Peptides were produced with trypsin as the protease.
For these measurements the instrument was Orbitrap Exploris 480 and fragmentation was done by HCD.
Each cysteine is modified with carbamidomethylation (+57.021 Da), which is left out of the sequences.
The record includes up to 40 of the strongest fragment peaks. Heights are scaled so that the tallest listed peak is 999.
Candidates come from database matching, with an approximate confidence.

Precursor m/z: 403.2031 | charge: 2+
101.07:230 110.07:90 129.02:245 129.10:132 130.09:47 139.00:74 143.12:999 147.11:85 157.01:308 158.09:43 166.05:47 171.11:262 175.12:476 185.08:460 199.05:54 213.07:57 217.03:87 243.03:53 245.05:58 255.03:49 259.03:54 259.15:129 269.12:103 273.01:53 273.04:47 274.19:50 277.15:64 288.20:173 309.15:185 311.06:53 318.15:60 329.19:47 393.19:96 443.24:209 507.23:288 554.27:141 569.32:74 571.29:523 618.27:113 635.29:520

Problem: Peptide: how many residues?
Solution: The peptide is 7 residues long.

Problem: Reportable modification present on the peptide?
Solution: Yes. To report: oxidation on M6.

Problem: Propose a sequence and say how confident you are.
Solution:
1) AVQNAM[+15.9949]R (0.99)

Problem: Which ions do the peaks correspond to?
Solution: 175.12 y1, 393.19 y3, 507.23 y4, 635.29 y5, 318.15 y5++, 171.11 b2, 158.09 y1-NH3, 329.19 y3-CH4SO, 443.24 y4-CH4SO, 571.29 y5-CH4SO, 618.27 y5-NH3, 143.12 a2, 101.07 immonium Q

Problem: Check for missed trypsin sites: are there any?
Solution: No site was missed.

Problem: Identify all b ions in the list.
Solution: b2.

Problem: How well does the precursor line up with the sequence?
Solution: Calc. m/z 403.2029, error +0.5 ppm.

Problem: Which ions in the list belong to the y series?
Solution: y1, y3, y4 and y5.